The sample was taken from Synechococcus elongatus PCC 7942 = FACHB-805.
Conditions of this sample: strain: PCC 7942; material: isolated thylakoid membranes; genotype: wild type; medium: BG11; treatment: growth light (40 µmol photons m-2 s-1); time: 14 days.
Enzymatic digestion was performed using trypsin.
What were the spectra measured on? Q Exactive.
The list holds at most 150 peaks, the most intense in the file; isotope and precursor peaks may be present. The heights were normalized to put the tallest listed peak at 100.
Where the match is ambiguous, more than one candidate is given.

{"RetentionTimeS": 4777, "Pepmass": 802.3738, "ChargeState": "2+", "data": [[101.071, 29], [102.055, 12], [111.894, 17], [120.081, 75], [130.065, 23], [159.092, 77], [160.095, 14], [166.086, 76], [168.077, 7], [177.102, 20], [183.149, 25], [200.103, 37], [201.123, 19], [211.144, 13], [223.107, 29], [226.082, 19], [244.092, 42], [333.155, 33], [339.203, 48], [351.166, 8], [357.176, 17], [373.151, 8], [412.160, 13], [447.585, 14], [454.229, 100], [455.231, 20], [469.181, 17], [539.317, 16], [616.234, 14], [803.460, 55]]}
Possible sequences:
- ENWGEPLQDIAQGF, probability 90%
Precursor mass error: +1.0 ppm
Cleavages seen: 5 of 13
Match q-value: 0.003
Neutral mass: 1602.733 Da
Cleavage: one end was not made by the enzyme
Residues whose order the peaks leave open: E1-N2, W3-E5, P6-A11
Peak identities: 101.071 = Imm-Q; 102.055 = a(1); 120.081 = Imm-F; 159.092 = Imm-W; 160.095 = Imm-W 13C; 166.086 = y(1); 183.149 = internal-PL-CO; 200.103 = internal-AQ; 211.144 = internal-PL; 223.107 = y(2); 226.082 = b(2)-H2O; 244.092 = b(2); 333.155 = y(3)-H2O; 339.203 = internal-PLQ; 351.166 = y(3); 357.176 = internal-LQD; 373.151 = internal-WGE; 412.160 = b(3)-H2O; 454.229 = internal-PLQD; 455.231 = internal-PLQD 13C; 469.181 = b(4)-H2O; 616.234 = b(5)